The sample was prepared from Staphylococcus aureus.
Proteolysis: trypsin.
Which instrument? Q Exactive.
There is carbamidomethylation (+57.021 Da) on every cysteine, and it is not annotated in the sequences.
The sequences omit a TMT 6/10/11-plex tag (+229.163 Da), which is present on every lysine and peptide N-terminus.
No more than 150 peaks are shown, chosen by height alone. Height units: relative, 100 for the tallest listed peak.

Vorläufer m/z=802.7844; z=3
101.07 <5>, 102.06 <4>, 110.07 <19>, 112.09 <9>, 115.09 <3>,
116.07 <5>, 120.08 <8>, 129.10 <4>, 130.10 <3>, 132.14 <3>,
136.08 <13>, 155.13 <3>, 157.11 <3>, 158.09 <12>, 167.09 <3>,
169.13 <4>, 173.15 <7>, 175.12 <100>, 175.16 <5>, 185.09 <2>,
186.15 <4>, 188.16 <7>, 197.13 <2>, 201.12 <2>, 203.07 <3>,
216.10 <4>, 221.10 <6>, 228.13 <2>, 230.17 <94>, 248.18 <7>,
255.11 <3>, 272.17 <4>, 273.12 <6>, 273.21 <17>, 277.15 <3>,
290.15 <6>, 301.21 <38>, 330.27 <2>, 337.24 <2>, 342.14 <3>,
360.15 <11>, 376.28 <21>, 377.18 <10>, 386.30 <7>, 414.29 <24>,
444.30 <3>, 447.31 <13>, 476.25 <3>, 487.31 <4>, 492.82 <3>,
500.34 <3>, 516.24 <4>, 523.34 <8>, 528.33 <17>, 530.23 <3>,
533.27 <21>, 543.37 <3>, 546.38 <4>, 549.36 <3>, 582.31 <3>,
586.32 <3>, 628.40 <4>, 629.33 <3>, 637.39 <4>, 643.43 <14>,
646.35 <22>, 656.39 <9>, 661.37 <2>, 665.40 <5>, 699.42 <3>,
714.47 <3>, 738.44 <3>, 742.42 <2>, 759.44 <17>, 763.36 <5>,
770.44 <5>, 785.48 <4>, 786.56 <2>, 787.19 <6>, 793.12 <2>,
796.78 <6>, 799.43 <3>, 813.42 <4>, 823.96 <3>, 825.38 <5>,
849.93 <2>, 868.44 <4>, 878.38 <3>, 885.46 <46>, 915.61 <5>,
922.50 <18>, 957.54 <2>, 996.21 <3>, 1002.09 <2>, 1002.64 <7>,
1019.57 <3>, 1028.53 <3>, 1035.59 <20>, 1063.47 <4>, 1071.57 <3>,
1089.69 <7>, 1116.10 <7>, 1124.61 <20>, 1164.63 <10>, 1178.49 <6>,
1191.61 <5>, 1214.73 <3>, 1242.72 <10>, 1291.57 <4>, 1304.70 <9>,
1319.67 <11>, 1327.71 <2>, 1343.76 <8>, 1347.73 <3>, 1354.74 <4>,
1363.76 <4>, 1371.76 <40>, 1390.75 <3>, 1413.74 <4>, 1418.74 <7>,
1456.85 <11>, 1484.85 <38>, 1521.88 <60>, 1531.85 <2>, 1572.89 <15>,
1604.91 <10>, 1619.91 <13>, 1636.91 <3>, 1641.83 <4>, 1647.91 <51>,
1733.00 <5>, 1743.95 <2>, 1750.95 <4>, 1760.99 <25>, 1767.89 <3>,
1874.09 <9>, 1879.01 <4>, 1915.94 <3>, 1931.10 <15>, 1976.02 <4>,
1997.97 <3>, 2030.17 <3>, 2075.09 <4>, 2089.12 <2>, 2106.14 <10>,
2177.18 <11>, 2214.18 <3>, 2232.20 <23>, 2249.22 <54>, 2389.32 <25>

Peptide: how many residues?
Length: 17 residues.

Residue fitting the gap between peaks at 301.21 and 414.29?
The gap is 113.08, which matches leucine or isoleucine (L/I), residue mass 113.08.

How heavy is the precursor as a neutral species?
Take the m/z, subtract 1.00728, multiply what remains by 3, and you get 2405.331 Da.

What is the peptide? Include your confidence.
ALNQNDKELYILGVSDR, 0.99

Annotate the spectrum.
175.12 → y1
290.15 → y2
377.18 → y3
476.25 → y4
533.27 → y5
646.35 → y6
759.44 → y7
922.50 → y8
1035.59 → y9
1164.63 → y10
1521.88 → y11
1636.91 → y12
1750.95 → y13
1879.01 → y14
2106.14 → y16
301.21 → b1
414.29 → b2
528.33 → b3
656.39 → b4
770.44 → b5
885.46 → b6
1242.72 → b7
1371.76 → b8
1484.85 → b9
1647.91 → b10
1760.99 → b11
1874.09 → b12
1931.10 → b13
2030.17 → b14
157.11 → y1-18
158.09 → y1-17
273.12 → y2-17
360.15 → y3-17
516.24 → y5-17
629.33 → y6-17
1976.02 → y15-17
2089.12 → y16-17
868.44 → b6-17
1354.74 → b8-17
957.54 → b13-17(2+)
273.21 → a1
386.30 → a2
500.34 → a3
628.40 → a4
1214.73 → a7
1456.85 → a9
1619.91 → a10
1733.00 → a11
796.78 → p-18(3+)
203.07 → internal SD
228.13 → internal LN
277.15 → internal LY
487.31 → internal KE
101.07 → imm Q
102.06 → imm E
112.09 → imm R-17
136.08 → imm Y
230.17 → whole tag

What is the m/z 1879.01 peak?
Assignment for m/z 1879.01: y14, i.e. the last 14 residues (QNDKELYILGVSDR), charge 1+.